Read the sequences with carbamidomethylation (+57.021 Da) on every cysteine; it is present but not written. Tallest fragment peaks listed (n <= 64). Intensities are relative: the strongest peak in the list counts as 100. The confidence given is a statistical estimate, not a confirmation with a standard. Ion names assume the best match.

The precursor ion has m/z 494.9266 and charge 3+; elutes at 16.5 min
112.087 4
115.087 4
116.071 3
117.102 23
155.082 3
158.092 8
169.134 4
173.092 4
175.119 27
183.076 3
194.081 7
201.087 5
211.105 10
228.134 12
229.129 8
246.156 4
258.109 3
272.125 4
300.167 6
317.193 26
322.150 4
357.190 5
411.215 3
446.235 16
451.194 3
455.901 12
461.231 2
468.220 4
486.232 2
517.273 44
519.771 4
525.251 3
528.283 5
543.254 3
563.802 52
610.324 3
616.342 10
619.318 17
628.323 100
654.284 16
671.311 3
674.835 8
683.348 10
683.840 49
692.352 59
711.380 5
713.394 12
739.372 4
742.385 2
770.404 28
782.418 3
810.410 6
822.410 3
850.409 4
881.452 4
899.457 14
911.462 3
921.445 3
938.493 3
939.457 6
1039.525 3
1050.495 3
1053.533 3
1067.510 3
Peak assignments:
m/z 112.09: immonium R-NH3
m/z 155.08: int GP
m/z 158.09: y1-NH3
m/z 173.09: int EA-CO
m/z 175.12: y1
m/z 183.08: int EA-H2O
m/z 201.09: int EA
m/z 211.11: b2-NH3
m/z 228.13: b2
m/z 229.13: y2-NH3
m/z 246.16: y2
m/z 258.11: int QE
m/z 272.13: int AEA
m/z 300.17: y3-NH3
m/z 317.19: y3
m/z 357.19: int EAR
m/z 446.24: y4
m/z 486.23: int EARE
m/z 517.27: y5
m/z 519.77: y10-NH3^2
m/z 528.28: y10^2
m/z 563.80: y11^2
m/z 616.34: y6
m/z 619.32: b12^2
m/z 628.32: y12^2
m/z 683.35: y13-H2O^2
m/z 683.84: y13-NH3^2
m/z 692.35: y13^2
m/z 713.39: y7
m/z 850.41: b8-NH3
m/z 881.45: y9-H2O
m/z 899.46: y9
Call: VQEAREGPVAEAAR (confident, 99%)
Elemental formula: C61H103N21O22; Calculated monoisotopic mass: 1481.7587 Da; Precursor error: -0.5 ppm; Order not shown by the fragments: E6-G7

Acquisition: Conditions of this sample: run type: standard. The data were collected using HCD fragmentation. No biological sample was used; the peptides were synthesised.